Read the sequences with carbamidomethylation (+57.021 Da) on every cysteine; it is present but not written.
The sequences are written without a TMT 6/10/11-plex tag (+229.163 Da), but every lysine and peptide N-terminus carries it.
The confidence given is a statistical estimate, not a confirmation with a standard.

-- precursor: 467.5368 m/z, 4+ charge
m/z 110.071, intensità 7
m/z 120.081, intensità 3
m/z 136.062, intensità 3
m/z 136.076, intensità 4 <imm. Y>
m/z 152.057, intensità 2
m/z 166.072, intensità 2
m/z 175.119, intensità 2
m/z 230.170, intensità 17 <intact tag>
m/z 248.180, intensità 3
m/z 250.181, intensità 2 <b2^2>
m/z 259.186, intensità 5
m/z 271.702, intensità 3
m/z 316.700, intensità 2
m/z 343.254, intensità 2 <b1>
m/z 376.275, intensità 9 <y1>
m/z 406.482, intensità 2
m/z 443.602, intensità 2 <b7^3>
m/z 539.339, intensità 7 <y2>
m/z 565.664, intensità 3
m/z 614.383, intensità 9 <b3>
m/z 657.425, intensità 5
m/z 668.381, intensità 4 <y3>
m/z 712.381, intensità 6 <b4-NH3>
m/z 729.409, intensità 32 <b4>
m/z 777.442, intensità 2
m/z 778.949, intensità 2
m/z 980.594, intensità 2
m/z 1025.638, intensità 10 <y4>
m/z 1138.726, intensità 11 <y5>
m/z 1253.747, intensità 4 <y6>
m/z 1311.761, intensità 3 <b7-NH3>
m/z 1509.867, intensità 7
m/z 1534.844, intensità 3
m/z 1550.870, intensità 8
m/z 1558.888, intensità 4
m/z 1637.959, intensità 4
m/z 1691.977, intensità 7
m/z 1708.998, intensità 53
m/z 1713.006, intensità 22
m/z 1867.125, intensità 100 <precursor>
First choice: LRDDIKEYK
Estimated confidence: firm, 99%
Alternatives: none found
Modifications: only the fixed ones
Elemental formula: C76[13C]12H146N17[15N]3O23
Monoisotopic mass: 1866.1183 Da
Mass error: -0.1 ppm
Intensity explained: 59%
Backbone bonds with an ion: 8 of 8
Source protein: Protein bicaudal D homolog 2 (BICD2, Q8TD16)
Organism: Homo sapiens
Neutral mass: 1866.118 Da

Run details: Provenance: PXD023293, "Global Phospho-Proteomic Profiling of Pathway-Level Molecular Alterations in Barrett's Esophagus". Species: Homo sapiens. Conditions of this sample: material: esophageal biopsy; multiplexed: Barrett's esophagus, paired adjacent normal and non-Barrett's control biopsies. Cleaved with trypsin. Data acquired on Q Exactive HF-X. Where isotope peaks gave a fragment's charge, it was converted to its singly charged m/z.